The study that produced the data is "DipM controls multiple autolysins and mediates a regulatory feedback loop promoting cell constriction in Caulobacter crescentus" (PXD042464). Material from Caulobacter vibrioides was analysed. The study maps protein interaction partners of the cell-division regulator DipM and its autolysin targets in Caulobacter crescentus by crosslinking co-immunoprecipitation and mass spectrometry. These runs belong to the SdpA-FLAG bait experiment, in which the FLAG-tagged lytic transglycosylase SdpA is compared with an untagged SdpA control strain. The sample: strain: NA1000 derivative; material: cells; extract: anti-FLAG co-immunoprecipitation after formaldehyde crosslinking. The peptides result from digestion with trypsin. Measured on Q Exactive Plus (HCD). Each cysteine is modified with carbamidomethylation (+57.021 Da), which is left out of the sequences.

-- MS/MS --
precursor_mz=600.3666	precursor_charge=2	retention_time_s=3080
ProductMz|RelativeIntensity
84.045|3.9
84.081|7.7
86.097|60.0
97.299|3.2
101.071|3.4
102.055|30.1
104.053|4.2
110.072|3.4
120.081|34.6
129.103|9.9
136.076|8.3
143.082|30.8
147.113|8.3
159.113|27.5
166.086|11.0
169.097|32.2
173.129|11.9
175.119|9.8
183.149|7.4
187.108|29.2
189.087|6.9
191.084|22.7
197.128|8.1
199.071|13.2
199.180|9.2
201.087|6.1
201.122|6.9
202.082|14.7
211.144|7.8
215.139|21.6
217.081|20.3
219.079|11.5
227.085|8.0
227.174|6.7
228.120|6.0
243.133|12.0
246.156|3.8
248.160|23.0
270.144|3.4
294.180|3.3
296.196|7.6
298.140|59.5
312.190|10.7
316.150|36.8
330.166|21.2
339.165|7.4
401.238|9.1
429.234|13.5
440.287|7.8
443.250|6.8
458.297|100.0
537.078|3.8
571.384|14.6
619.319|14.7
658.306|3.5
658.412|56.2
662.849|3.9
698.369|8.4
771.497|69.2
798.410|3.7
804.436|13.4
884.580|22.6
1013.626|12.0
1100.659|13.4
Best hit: VSEIISLPLTK (0.99)
Modifications: none
Explained intensity: 77%
Residues whose order the peaks leave open: P8-L9
Peak identities: 84.045 imm E-H2O, 84.081 imm K-NH3, 86.097 imm L/I, 102.055 imm E, 129.103 y1-H2O, 147.113 y1, 159.113 a2, 169.097 b2-H2O, 173.129 internal IS-CO, 183.149 internal LP-CO, 187.108 b2, 189.087 internal SE-CO, 197.128 internal LT-H2O, 199.071 internal SE-H2O, 199.180 internal II-CO, 201.122 internal IS, 211.144 internal LP, 215.139 internal LT, 217.081 internal SE, 227.174 internal II, 243.133 internal EI, 248.160 y2, 294.180 internal PLT-H2O, 298.140 b3-H2O, 312.190 internal PLT, 316.150 b3, 330.166 internal SEI, 401.238 a4, 429.234 b4, 440.287 y4-H2O, 443.250 internal SEII, 458.297 y4, 571.384 y5, 658.412 y6, 771.497 y7, 884.580 y8, 1013.626 y9, 1100.659 y10